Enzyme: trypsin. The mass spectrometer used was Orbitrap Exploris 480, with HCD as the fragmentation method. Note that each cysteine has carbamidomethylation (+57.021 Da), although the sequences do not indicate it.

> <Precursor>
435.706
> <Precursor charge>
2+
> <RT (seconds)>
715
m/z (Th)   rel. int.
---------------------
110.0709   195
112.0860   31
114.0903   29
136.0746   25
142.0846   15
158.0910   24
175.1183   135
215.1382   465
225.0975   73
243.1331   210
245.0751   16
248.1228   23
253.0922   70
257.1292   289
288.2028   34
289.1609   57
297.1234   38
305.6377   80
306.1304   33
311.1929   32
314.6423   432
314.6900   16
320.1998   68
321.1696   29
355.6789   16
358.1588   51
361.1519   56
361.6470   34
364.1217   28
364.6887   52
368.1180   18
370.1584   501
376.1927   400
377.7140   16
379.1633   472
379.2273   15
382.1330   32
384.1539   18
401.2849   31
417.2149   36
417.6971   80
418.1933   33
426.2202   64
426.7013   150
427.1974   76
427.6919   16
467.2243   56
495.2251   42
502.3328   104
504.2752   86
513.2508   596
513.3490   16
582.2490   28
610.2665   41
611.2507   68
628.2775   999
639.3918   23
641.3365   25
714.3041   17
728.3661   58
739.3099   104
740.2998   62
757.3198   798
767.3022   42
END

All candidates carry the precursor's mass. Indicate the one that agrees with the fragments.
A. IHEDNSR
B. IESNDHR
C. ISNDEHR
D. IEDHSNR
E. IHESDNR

Option: D; peptide: IEDHSNR. Matched b and y ion counts: 5 for A, 7 for B, 3 for C, 12 for D and 6 for E.

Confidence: near certain, 99%
Identified fragments:
- y1 +R, 175.1183
- y2 +N, 289.1609
- y3 +S, 376.1927
- y4 +H, 513.2508
- y4^2, 257.1292
- y5 +D, 628.2775
- y5^2, 314.6423
- y6 +E, 757.3198
- y6^2, 379.1633
- b2 +IE, 243.1331
- b3 +D, 358.1588
- b5 +HS, 582.2490
- y1-NH3, 158.0910
- y4-H2O^2, 248.1228
- y5-H2O, 610.2665
- y5-NH3, 611.2507
- y5-H2O^2, 305.6377
- y5-NH3^2, 306.1304
- y6-H2O, 739.3099
- y6-NH3, 740.2998
- y6-H2O^2, 370.1584
- a2, 215.1382
- precursor-H2O^2, 426.7013
- int HS, 225.0975
- int ED, 245.0751
- int DH, 253.0922
- int EDH-H2O, 364.1217
- int EDH, 382.1330
- imm(H), 110.0709
- imm(R-NH3), 112.0860